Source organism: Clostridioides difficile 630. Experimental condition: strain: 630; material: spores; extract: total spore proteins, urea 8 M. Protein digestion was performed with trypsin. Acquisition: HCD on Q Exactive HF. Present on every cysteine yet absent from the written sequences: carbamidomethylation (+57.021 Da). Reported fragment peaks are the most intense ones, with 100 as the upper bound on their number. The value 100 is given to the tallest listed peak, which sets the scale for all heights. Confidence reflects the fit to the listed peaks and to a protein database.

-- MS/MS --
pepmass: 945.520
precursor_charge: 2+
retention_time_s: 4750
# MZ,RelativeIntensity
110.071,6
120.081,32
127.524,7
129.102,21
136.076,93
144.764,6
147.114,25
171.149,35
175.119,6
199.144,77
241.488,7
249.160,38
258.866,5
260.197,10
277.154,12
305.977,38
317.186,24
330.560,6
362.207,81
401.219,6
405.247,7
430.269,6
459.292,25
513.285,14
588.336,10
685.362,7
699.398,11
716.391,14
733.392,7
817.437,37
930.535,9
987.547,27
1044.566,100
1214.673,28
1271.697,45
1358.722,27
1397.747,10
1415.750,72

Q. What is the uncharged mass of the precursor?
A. The calculation (m/z − 1.00728) × 2 returns 1889.025 Da.

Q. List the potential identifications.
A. VVYLGSGGLGGLTQEAQLK (99%)

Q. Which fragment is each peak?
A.
y1-H2O 129.102
imm Y 136.076
y1 147.114
a2 171.149
b2 199.144
int. YL-CO 249.160
y2 260.197
int. YL 277.154
b3 362.207
y4 459.292
y5 588.336
y6 716.391
b8 733.392
y7 817.437
y9 987.547
y10 1044.566
y12 1214.673
y13 1271.697
y14 1358.722
y15-H2O 1397.747
y15 1415.750